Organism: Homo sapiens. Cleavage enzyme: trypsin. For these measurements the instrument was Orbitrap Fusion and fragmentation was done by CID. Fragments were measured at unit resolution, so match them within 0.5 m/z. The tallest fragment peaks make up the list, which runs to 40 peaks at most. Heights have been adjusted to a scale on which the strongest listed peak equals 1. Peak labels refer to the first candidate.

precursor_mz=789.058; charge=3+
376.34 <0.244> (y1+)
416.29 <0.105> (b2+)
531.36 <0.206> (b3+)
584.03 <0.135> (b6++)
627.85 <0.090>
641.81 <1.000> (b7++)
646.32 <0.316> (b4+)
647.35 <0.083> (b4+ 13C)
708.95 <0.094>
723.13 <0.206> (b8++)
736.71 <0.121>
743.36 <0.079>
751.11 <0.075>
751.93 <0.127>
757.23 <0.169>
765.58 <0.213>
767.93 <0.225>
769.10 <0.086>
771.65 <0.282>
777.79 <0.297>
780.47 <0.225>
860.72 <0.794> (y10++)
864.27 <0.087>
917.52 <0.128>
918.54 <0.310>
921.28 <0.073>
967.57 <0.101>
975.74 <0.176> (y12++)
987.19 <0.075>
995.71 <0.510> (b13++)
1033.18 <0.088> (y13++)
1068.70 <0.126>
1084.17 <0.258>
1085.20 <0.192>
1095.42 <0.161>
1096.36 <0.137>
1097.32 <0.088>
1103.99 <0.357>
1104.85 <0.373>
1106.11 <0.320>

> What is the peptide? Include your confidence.
(+229.16)-ADDDYK(+229.16)DYGVNC(+57.02)DK(+229.16) 0.99

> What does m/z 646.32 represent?
The peak at m/z 646.32 is assigned to b4+, which represents the first 4 residues (ADDD), charge 1+.

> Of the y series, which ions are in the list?
y1, y10, y12 and y13.

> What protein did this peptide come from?
Transcription elongation factor A protein 3 (TCEA3, O75764), residues 201 to 214.

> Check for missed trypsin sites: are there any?
Uncut after K6; total 1.